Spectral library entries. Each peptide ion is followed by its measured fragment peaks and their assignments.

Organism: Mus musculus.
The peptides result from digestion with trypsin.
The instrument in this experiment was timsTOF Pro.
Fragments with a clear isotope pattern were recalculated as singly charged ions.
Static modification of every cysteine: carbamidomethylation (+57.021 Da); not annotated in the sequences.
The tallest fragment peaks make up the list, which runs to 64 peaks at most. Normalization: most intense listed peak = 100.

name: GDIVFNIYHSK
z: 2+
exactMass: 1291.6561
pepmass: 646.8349
ions:
  221.154: 2
  241.695: 1
  247.144: 2  # int. VF
  286.140: 27  # b3
  301.129: 10  # int. YH
  328.186: 3  # int. DIV
  353.191: 8  # y3-H2O
  357.213: 2  # a4
  358.217: 2
  361.192: 2
  371.202: 13  # y3
  385.209: 3  # b4
  386.207: 3
  388.187: 3
  405.212: 3
  430.186: 3
  434.215: 3
  436.150: 2
  447.281: 1
  468.249: 3
  485.244: 2
  489.289: 1
  494.242: 2
  500.256: 3
  516.254: 3  # y4-H2O
  518.224: 2
  528.256: 5  # int. NIYH
  532.269: 2  # b5
  534.267: 22  # y4
  544.250: 4
  548.311: 2
  575.290: 2
  582.468: 2
  595.605: 2
  597.280: 2
  608.827: 2
  615.292: 2
  629.342: 4  # y5-H2O
  663.383: 2
  675.322: 11
  675.361: 2
  676.672: 3
  678.329: 2
  685.152: 2
  691.617: 2
  735.169: 2
  743.383: 2  # y6-H2O
  744.364: 11  # y6-NH3
  761.393: 56  # y6
  762.355: 7
  765.922: 2
  774.390: 3
  780.369: 2
  809.376: 2
  886.521: 1
  890.452: 2  # y7-H2O
  891.438: 5  # y7-NH3
  908.462: 100  # y7
  912.967: 2
  1001.541: 2
  1007.528: 34  # y8
  1121.621: 1
  1212.644: 2
  1292.669: 28  # parent
Chance of being right: 0.99